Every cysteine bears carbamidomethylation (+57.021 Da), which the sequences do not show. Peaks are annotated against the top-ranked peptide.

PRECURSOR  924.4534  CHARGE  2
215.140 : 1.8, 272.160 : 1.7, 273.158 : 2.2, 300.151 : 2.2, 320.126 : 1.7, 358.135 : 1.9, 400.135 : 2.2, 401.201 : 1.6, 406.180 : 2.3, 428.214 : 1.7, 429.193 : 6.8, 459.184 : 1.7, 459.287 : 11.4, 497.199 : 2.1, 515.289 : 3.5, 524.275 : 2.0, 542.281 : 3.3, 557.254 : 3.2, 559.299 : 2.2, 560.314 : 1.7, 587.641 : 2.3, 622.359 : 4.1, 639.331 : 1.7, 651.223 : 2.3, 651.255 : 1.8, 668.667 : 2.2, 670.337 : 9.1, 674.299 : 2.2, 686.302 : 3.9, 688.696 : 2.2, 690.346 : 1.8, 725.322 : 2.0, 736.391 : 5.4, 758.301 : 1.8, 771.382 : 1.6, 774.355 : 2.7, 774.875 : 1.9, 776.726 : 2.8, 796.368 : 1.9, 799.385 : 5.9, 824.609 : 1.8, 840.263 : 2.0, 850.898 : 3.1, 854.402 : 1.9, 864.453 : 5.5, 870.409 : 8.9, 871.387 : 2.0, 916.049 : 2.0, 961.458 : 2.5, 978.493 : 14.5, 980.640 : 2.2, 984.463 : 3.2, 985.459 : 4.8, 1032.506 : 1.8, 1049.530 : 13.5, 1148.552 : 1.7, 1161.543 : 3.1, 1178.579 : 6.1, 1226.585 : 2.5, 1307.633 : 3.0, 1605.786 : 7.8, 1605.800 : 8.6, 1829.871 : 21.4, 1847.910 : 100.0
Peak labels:
459.287,y4
622.359,y5 +Y
736.391,y6 +N
864.453,y7 +Q
978.493,y8 +N
1049.530,y9 +A
1178.579,y10 +E
774.875,y13²⁺ +ELQ
1605.786,y14 +G
300.151,b3 +LEG
429.193,b4 +E
542.281,b5 +L
670.337,b6 +Q
799.385,b7 +E
870.409,b8 +A
984.463,b9 +N
1226.585,b11 +QN
961.458,y8-NH3
1032.506,y9-NH3
1161.543,y10-NH3
524.275,b5-H2O
215.140,a2
272.160,a3
401.201,a4
771.382,a7
1847.910,p
428.214,int. GELQ
ID: LEGELQEANQNYQALK (confident)
Elemental formula: C79H126N22O29
Calculated mass: 1846.9061 Da
Error: -7.5 ppm
Protein match: V-type proton ATPase subunit a (ATP6V0A4, E1BGJ7)
Observed mass: 1846.892 Da

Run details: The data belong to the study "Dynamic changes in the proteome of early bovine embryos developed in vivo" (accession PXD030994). The sample is from Bos taurus. The study follows proteome changes across preimplantation development of bovine embryos produced in vivo in superovulated, inseminated donor cows. Pools of embryos at successive stages (8-12 cell, morula, compact morula, blastocyst in these runs) were compared by label-free spectral counting, with pairwise comparisons between consecutive stages. Conditions of this sample: strain: Holstein (donor dams); material: pooled embryos; setting: developed in vivo; time: blastocyst. Peptides were generated by digestion with trypsin. The spectra were recorded on timsTOF Pro.